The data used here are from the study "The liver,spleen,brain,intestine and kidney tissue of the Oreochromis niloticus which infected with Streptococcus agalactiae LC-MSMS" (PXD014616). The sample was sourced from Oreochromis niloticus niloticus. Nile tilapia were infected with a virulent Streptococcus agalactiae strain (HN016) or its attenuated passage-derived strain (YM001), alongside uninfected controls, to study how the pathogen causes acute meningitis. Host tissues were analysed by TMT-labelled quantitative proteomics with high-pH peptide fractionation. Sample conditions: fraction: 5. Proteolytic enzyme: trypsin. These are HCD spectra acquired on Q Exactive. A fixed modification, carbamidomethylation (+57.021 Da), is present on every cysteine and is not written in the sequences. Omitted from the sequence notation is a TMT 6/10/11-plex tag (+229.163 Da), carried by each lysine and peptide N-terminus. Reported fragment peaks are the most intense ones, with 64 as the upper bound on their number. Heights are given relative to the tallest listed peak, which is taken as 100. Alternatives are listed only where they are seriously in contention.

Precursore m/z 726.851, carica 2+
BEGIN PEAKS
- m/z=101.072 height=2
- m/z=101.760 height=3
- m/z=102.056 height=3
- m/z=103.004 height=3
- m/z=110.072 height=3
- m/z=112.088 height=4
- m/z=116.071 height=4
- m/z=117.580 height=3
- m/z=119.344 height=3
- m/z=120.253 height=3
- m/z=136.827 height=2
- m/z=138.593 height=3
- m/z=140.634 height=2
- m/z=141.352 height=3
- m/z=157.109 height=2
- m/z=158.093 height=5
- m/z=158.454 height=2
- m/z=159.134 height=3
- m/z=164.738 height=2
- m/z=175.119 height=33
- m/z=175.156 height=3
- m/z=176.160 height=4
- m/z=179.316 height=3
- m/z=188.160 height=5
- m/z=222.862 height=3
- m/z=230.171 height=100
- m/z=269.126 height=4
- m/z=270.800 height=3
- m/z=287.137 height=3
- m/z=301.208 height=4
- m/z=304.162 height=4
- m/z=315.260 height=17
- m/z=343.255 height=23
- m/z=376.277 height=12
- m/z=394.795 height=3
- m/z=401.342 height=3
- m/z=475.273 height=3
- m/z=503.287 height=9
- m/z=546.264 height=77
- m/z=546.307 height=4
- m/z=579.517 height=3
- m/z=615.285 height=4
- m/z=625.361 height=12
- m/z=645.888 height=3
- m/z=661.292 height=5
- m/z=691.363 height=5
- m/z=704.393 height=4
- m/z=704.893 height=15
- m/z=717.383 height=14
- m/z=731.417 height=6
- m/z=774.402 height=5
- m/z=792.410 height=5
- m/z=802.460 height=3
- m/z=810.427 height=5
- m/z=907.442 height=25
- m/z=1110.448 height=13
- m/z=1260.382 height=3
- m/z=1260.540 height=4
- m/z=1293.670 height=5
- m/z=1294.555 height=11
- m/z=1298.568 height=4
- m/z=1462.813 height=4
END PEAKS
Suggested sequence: ICSTTN(deam)GGQER
Reliability: confident
PTMs: deamidation on N6 | Formula: C54[13C]4H98N17[15N]O23S | Intensity explained: 64% | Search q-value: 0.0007 | Neutral mass: 1451.687 Da
Annotation:
immonium Q: 101.072
immonium E: 102.056
immonium R-NH3: 112.088
y1-H2O: 157.109
y1-NH3: 158.093
y1: 175.119
cleaved tag: 230.171
y2-NH3: 287.137
y2: 304.162
a1: 315.260
b1: 343.255
b2: 503.287
y5: 546.264
y6: 661.292
b4: 691.363
b5-H2O: 774.402
b5: 792.410
b6: 907.442
y10: 1110.448